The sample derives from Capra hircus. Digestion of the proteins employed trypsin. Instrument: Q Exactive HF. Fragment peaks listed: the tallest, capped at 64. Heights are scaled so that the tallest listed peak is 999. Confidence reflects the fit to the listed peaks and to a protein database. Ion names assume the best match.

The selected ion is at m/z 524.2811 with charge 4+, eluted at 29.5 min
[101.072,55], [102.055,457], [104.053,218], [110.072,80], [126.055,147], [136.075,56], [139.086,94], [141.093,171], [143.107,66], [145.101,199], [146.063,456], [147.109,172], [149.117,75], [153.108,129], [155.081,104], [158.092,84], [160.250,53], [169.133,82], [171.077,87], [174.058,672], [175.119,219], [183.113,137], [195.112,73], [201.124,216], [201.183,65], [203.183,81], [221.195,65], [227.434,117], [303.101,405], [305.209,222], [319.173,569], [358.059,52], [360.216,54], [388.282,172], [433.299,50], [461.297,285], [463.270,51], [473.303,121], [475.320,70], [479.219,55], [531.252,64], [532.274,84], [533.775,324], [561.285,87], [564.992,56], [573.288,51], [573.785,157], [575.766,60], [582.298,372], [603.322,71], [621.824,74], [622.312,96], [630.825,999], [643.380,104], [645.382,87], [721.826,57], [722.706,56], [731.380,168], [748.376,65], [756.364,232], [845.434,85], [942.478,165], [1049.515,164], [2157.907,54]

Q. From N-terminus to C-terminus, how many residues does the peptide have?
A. Number of residues: 16.

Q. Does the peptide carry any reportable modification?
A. Yes. To be listed: acetylation on the N-terminus and an iTRAQ 8-plex tag on K4.

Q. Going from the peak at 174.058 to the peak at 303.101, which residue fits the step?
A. The separation is 129.043, consistent with glutamate (E) at residue mass 129.043.

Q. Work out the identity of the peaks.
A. 175.119 [y1]; 319.173 [y3]; 531.252 [y5]; 756.364 [y7]; 533.775 [y10²⁺]; 582.298 [y11²⁺]; 630.825 [y12²⁺]; 174.058 [b1]; 303.101 [b2]; 158.092 [y1-NH3]; 1049.515 [y10-NH3]; 573.785 [y11-NH3²⁺]; 621.824 [y12-H2O²⁺]; 622.312 [y12-NH3²⁺]; 146.063 [a1]; 155.081 [int(PG)]; 195.112 [int(PP)]; 101.072 [imm. Q]; 102.055 [imm. E]; 104.053 [imm. M]

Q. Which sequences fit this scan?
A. (ac)-MEVK(itraq8)PPPGRPQPDSGR (confidence 99%)

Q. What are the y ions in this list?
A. y1, y3, y5, y7, y10, y11 and y12.

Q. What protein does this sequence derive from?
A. Heterogeneous nuclear ribonucleoprotein A3 (HNRNPA3, A0A452EQS5), residues 1 to 16.

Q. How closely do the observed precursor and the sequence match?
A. theoretical_mz=524.2821; error=-2.0 ppm.